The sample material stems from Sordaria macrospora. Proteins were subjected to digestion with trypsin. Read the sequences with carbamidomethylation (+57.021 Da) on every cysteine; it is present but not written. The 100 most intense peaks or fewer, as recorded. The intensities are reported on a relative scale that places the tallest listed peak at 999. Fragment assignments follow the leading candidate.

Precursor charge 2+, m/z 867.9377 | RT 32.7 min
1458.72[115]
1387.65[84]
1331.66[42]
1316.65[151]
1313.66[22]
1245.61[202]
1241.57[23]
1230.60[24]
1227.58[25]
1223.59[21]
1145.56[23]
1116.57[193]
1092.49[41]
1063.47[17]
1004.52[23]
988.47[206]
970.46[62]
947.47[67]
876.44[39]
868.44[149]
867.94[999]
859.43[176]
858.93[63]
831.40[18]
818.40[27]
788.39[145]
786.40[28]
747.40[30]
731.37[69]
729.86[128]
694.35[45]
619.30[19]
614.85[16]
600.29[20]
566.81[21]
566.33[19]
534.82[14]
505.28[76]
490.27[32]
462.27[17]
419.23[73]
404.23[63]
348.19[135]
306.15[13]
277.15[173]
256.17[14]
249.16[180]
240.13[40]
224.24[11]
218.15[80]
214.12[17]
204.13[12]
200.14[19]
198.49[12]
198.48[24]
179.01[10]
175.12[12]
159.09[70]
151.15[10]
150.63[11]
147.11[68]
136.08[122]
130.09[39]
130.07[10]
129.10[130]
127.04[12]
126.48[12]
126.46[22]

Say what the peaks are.
129.10 y1-H2O
130.09 y1-NH3
136.08 Y immonium
147.11 y1
159.09 W immonium
200.14 y2-H2O
214.12 int(AAA)
218.15 y2
249.16 a2
277.15 b2
348.19 b3
404.23 y3
419.23 b4
462.27 a5
490.27 b5
505.28 y4
619.30 b6
694.35 y13++
729.86 y14++
731.37 y6
747.40 b7
786.40 y15++
788.39 y7
858.93 precursor-H2O++
859.43 y8
867.94 precursor++
868.44 precursor++ iso1
876.44 b8
947.47 b9
970.46 y9-H2O
988.47 y9
1004.52 b10
1116.57 y10
1230.60 b12
1245.61 y11
1313.66 b13-H2O
1316.65 y12
1331.66 b13
1458.72 y14

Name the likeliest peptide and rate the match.
* YLAAAEKEAGPETWAK | 0.99